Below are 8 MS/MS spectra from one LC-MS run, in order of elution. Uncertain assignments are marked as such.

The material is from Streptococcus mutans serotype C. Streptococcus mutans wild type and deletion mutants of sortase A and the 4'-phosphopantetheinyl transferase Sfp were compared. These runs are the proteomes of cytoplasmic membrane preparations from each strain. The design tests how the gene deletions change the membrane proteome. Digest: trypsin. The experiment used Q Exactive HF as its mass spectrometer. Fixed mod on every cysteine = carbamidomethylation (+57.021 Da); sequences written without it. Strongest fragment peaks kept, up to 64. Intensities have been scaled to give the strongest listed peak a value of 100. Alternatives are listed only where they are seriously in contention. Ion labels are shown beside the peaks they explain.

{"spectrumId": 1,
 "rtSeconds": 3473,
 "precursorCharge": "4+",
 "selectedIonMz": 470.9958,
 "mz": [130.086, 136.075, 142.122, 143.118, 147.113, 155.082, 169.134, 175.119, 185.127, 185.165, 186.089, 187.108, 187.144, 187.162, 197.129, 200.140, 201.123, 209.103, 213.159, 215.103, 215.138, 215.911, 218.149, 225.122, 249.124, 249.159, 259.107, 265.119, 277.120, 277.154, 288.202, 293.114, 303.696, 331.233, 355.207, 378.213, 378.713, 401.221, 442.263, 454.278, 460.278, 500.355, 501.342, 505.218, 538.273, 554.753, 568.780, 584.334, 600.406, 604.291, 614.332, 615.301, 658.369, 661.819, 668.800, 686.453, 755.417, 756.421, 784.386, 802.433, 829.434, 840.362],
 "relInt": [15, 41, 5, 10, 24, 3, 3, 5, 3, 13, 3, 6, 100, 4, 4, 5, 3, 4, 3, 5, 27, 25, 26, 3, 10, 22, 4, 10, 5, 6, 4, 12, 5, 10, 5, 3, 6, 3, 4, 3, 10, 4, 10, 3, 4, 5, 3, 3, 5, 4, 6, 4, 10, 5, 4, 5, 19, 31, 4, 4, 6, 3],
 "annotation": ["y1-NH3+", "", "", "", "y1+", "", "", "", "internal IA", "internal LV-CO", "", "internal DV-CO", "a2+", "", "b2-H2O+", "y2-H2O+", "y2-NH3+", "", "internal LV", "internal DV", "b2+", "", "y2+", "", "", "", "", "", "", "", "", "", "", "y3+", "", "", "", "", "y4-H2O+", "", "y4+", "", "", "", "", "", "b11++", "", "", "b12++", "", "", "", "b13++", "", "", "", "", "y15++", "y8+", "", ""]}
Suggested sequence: TLVNGKDTIVGADVEIAK with a calcium ion in place of two protons (+37.947 Da) (unlocalised) (confidence 0.90)
Protein: Transporter substrate-binding domain-containing protein (IGS65_004050, A0AAX1K4K2)
Taxon: Streptococcus mutans

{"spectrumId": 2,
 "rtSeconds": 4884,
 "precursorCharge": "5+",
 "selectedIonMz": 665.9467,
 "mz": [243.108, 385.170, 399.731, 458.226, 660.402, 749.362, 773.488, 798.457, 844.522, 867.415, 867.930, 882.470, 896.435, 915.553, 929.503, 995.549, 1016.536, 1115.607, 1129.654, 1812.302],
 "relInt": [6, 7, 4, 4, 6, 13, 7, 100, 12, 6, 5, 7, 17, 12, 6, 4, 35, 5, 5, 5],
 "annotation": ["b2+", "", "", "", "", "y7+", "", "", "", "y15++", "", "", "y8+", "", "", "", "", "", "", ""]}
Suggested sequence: NQQILEDARPSIIITDEKNHLFGEESSLK picked at isotope +1 (confidence 0.55); something unlisted (confidence 0.45)

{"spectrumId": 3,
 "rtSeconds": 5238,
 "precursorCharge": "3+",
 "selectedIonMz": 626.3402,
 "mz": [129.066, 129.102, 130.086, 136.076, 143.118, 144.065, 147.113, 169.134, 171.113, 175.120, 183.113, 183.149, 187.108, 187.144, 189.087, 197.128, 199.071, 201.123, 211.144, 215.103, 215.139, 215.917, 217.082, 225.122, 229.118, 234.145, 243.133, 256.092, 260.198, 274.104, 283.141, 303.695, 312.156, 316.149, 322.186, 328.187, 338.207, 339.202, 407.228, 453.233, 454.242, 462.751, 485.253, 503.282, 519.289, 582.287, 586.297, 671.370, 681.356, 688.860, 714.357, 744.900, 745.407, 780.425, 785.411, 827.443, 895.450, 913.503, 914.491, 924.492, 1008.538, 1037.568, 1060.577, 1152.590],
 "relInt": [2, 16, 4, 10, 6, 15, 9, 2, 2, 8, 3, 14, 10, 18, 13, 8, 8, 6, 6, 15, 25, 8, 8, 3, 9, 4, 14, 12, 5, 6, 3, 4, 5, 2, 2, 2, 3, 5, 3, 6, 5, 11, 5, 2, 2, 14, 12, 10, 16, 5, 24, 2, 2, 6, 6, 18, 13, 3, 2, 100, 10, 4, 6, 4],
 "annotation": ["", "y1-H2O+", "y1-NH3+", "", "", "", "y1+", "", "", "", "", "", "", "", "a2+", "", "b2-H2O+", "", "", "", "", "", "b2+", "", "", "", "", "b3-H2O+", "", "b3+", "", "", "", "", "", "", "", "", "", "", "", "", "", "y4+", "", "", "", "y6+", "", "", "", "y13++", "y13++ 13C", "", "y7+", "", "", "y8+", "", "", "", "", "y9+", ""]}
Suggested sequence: DTGLISEVFKNPANLEK picked at isotope +2 (confidence 0.98)
PTMs: none
Bonds covered: 9 of 16
Protein: Amidophosphoribosyltransferase (purF, A0AAX1K2K2)
Taxon: Streptococcus mutans

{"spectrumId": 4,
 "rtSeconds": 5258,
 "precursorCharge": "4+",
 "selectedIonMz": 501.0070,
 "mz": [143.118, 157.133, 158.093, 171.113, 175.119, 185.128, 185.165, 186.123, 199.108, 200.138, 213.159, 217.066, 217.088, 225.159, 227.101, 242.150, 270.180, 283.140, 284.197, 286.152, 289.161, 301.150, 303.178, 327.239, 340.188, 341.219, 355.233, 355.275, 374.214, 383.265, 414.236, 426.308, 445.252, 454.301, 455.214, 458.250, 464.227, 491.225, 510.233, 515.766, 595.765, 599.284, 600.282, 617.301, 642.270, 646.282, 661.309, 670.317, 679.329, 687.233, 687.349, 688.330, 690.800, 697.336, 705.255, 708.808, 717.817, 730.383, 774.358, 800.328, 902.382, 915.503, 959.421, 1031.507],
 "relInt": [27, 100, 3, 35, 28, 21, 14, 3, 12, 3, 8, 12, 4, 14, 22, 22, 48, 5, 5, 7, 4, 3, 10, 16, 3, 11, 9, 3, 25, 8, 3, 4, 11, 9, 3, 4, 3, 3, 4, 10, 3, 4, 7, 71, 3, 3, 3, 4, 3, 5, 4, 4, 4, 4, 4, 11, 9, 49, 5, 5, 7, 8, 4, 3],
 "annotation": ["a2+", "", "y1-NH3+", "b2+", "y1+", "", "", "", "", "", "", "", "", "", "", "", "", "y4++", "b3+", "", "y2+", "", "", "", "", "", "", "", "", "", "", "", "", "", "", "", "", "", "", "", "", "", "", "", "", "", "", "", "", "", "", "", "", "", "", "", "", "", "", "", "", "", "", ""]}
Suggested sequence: AVLKVN[+0.9840]NKFEYEFENR (confidence 0.15); AVLKVNN[+0.9840]KFEYEFENR (confidence 0.15); something unlisted (confidence 0.70)

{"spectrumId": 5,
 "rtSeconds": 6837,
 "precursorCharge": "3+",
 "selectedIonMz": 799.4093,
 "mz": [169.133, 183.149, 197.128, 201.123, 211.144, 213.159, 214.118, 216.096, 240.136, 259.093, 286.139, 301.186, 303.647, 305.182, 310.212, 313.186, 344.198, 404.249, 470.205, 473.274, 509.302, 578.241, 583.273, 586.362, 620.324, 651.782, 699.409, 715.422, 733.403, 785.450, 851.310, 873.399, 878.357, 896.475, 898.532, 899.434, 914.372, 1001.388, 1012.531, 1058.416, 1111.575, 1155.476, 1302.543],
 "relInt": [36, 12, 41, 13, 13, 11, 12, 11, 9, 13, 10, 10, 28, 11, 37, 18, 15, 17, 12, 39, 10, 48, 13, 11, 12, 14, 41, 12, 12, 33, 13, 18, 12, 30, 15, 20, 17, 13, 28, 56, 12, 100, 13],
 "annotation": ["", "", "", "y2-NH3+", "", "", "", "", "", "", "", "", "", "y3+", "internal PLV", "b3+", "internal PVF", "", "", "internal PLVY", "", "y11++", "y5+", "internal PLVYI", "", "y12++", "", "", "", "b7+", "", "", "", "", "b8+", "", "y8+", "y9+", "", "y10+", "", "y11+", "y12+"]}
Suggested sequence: IAQPLVYIPVFPGSN[+0.9840]SEYDSAK (confidence 0.85); something unlisted (confidence 0.15)
PTMs: deamidation on N15
Bonds covered: 10 of 21
Protein: Phosphoribosylformylglycinamidine synthase (IGS65_007835, A0AAX1K1G7)
Taxon: Streptococcus mutans

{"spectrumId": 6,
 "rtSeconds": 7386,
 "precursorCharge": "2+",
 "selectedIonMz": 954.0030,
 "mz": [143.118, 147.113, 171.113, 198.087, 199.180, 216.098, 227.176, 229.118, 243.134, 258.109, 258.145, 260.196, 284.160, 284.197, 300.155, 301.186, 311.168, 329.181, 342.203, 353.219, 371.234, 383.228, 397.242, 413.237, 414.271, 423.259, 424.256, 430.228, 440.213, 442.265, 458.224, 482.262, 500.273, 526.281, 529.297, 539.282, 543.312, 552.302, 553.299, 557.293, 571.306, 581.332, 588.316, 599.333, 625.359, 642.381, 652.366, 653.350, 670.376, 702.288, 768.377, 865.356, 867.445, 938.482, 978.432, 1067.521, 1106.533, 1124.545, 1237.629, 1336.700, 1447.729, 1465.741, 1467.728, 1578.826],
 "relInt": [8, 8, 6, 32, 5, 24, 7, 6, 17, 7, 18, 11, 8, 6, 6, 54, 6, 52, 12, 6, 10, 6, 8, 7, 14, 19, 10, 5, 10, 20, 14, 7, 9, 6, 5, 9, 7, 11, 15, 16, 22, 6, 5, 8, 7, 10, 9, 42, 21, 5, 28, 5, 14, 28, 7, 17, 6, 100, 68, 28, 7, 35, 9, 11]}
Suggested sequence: no reliable match

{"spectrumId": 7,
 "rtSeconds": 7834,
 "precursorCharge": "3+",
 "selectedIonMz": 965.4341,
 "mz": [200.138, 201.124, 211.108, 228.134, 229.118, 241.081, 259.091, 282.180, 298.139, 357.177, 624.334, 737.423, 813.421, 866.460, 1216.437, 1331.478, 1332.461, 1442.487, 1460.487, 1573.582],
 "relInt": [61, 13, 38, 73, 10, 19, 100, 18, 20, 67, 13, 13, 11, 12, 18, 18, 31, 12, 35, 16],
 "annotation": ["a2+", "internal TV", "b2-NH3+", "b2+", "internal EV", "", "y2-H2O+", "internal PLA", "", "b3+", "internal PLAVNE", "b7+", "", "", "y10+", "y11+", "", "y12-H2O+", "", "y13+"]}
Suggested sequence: NLEPLAVNEIEVIEDSEEQEDTVEE, carrying a sodium ion in place of a proton (+21.982 Da) at an undetermined site (confidence 0.40); something unlisted (confidence 0.60)

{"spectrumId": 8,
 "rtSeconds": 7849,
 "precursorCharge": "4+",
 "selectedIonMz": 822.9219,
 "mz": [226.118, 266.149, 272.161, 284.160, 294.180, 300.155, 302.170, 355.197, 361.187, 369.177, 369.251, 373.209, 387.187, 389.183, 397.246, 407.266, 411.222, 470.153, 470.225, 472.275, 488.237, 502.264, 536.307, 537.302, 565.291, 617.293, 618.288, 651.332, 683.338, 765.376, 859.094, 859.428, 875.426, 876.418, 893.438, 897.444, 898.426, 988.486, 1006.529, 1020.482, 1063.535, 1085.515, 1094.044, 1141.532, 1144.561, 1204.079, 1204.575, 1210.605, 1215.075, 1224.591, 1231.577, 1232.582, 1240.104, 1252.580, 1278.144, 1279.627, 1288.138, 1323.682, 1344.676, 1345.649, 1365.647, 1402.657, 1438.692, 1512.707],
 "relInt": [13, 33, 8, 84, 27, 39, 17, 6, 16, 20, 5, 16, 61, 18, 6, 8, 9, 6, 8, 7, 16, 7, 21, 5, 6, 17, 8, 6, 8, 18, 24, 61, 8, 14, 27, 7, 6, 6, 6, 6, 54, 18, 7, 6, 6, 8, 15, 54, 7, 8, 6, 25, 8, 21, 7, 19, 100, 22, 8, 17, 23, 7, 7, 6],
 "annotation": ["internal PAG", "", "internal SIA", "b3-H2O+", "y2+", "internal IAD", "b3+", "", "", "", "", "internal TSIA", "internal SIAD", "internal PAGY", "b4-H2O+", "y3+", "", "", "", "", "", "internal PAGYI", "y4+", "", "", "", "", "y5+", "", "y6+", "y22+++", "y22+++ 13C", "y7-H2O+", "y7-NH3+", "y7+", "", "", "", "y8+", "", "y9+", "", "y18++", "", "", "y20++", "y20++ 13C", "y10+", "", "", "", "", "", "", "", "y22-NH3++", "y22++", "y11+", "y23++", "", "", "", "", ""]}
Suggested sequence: ITSIADIPAGYIDKENELIFGIQNDELFK, carrying a sodium ion in place of a proton (+21.982 Da) at an undetermined site (confidence 0.90)
Protein: Formate acetyltransferase (pfl, Q59934)
Taxon: Streptococcus mutans